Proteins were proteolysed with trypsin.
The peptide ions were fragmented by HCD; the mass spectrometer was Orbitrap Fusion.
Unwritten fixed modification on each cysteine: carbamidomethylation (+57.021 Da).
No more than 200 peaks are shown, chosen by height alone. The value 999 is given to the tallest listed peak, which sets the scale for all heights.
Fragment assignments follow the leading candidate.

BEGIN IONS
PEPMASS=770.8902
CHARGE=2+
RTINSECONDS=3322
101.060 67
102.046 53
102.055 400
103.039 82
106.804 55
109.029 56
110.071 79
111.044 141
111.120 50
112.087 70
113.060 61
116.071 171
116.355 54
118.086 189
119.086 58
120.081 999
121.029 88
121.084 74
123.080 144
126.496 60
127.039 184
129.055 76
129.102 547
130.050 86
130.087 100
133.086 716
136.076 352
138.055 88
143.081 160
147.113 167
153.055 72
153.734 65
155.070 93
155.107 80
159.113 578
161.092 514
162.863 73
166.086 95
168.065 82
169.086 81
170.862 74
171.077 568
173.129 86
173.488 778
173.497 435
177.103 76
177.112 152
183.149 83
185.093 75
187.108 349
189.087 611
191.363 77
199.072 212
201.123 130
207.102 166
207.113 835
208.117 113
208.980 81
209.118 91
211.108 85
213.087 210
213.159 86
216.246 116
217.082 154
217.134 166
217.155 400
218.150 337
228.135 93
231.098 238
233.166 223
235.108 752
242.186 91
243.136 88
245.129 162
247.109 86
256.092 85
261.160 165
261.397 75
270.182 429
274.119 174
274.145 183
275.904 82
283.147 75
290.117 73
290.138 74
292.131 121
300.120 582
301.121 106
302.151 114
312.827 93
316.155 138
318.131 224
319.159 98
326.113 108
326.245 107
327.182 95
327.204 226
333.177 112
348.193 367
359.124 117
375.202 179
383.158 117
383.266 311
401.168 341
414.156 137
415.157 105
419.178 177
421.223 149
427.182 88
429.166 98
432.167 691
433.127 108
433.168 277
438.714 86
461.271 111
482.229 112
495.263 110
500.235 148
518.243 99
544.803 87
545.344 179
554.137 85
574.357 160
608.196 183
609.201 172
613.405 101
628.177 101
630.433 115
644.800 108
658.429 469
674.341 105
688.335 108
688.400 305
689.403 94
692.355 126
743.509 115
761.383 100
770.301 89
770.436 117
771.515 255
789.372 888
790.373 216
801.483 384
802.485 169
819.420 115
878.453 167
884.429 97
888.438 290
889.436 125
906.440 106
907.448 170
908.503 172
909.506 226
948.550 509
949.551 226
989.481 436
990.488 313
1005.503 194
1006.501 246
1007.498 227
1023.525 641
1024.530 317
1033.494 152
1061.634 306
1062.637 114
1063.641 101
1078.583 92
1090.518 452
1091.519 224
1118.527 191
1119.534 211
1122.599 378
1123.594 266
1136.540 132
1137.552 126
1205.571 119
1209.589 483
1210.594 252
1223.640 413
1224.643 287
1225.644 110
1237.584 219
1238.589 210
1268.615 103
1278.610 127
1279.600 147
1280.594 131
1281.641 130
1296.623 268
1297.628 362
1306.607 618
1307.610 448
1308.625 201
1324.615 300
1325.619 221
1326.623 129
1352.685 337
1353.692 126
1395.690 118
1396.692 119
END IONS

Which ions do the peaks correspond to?
immonium E at 102.055, immonium R-NH3 at 112.087, y1 at 118.086, immonium F at 120.081, immonium F iso1 at 121.084, a2 at 161.092, b2-H2O at 171.077, b2 at 189.087, y2 at 217.155, internal GFS-H2O at 274.119, a3 at 290.138, internal GFS at 292.131, b3-H2O at 300.120, b3-H2O iso1 at 301.121, internal PFG at 302.151, b3 at 318.131, b4-H2O at 401.168, b4 at 419.178, b5-H2O at 500.235, b5 at 518.243, a7 at 761.383, b7 at 789.372, b7 iso1 at 790.373, y8 at 908.503, y9-H2O at 1005.503, y9-NH3 at 1006.501, y9-NH3 iso1 at 1007.498, y9 at 1023.525, y9 iso1 at 1024.530, b9 at 1033.494, b10 at 1090.518, b10 iso1 at 1091.519, y10 at 1122.599, y10 iso1 at 1123.594, a11 at 1209.589, a11 iso1 at 1210.594, y11 at 1223.640, y11 iso1 at 1224.643, y11 iso2 at 1225.644, b11 at 1237.584, b11 iso1 at 1238.589, a12 at 1296.623, a12 iso1 at 1297.628, b12-H2O at 1306.607, b12-H2O iso1 at 1307.610, b12-H2O iso2 at 1308.625, b12 at 1324.615, b12 iso1 at 1325.619, b12 iso2 at 1326.623, y12 at 1352.685, y12 iso1 at 1353.692

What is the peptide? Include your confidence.
TSETVDRPFGFSVV
Match probability: 99%

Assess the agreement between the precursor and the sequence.
Computed m/z 770.8857, giving +5.8 ppm error.